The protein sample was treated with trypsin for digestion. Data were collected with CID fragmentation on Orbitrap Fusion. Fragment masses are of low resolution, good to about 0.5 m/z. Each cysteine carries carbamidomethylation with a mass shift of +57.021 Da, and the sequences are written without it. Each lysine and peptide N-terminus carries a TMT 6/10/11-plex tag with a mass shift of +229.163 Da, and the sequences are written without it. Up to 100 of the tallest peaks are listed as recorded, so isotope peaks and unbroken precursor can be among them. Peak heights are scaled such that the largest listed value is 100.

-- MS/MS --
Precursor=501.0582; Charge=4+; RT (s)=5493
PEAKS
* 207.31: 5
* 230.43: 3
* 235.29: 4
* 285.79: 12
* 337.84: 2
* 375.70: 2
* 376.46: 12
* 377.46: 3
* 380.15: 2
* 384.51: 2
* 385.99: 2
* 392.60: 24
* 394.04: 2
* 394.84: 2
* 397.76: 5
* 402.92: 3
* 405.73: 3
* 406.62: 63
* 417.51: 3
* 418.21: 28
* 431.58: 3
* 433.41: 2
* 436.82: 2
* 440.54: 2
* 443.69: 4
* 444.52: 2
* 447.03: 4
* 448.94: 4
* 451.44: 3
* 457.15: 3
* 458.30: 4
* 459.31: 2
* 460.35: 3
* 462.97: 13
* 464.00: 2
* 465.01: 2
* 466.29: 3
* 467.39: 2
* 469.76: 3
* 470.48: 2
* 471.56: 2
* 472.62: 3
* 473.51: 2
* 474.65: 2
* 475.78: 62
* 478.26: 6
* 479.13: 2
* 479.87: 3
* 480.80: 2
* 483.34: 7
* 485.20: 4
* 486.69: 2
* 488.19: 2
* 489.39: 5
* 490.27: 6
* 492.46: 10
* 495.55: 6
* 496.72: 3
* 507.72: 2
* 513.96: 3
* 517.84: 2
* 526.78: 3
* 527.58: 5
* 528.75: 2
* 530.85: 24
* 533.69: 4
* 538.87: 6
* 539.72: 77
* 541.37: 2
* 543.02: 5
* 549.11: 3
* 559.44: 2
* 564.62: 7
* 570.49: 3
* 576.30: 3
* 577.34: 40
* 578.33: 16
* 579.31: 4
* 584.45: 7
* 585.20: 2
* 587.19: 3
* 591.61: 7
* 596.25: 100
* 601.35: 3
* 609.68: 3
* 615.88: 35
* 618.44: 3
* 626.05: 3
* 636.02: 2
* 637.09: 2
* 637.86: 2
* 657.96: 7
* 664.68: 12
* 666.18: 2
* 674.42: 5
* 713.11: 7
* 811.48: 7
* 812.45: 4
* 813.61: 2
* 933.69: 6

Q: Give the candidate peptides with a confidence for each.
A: FTVPHLQDTKK (99%)

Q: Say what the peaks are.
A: y1 at 376.46, y3 2+ at 418.21, y5 2+ at 539.72, y6 2+ at 596.25, y7 2+ at 664.68, b2 at 478.26, b3 at 577.34, b4 at 674.42, b5 at 811.48, b5 2+ at 406.62, b6 2+ at 462.97, y8 3+ or y4 2+ at 475.78, y1 isotope at 377.46, b2 isotope at 479.13, b3 isotope at 578.33, b5 isotope at 812.45